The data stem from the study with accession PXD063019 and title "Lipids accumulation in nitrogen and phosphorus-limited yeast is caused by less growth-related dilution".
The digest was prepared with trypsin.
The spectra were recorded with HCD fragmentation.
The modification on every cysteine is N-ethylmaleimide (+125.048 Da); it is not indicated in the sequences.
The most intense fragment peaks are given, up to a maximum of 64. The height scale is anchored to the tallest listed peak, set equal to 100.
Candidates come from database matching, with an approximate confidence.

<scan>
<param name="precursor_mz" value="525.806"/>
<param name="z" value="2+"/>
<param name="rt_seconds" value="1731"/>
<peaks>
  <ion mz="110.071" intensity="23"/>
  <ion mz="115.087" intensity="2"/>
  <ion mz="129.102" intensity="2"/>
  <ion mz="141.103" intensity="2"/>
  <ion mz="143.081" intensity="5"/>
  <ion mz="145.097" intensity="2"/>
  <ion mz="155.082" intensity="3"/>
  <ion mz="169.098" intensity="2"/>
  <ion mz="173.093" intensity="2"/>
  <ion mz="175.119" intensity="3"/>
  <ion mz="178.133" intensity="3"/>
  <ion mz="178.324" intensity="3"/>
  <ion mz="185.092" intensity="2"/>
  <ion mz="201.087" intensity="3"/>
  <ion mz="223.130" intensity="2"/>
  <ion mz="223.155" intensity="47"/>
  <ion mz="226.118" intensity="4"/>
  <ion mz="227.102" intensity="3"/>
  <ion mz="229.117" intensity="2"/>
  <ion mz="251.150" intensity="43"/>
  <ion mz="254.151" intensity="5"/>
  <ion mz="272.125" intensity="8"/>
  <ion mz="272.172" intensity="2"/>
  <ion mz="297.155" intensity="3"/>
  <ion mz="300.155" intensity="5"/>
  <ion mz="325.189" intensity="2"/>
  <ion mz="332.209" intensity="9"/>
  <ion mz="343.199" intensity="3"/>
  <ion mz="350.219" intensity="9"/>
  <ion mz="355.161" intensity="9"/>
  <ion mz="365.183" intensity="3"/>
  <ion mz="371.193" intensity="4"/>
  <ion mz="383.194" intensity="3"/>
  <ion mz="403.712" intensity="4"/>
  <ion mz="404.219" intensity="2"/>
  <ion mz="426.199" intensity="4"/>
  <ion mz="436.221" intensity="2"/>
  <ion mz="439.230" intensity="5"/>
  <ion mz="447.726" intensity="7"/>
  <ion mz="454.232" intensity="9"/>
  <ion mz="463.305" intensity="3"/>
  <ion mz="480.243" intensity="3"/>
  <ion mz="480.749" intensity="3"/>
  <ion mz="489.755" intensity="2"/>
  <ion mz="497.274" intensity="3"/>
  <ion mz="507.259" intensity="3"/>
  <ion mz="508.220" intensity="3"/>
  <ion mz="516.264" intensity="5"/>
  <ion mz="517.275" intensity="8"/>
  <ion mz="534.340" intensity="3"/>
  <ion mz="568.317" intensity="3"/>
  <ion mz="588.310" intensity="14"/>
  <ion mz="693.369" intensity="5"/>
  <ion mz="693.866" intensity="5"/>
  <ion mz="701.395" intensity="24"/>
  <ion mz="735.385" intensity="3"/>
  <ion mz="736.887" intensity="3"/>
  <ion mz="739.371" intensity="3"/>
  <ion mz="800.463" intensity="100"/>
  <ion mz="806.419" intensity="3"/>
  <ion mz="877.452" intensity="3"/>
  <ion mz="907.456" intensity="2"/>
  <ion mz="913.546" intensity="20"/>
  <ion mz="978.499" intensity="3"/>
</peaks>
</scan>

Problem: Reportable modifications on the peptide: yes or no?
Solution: No modification to report.

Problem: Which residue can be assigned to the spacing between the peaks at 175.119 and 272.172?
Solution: With a residue mass of 97.053, proline (P) matches the gap of 97.053.

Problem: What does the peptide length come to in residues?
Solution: The peptide is 10 residues long.

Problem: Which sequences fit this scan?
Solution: HIVLASASPR
Match probability: 99%
Lower-ranked matches: none in contention

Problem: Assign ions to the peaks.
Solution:
- y8+, 800.463
- a2+, 223.155
- b2+, 251.150
- y7+, 701.395
- Imm-H, 110.071
- y9+, 913.546
- y6+, 588.310
- b3+, 350.219
- b3-H2O+, 332.209
- y5+, 517.275
- b4+, 463.305
- y1+, 175.119
- b5+, 534.340
- int(LASA), 343.199
- int(SP), 185.092
- y2+, 272.172

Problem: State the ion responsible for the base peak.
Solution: The ion y8+ accounts for m/z 800.463: the last 8 residues (VLASASPR), charge 1+.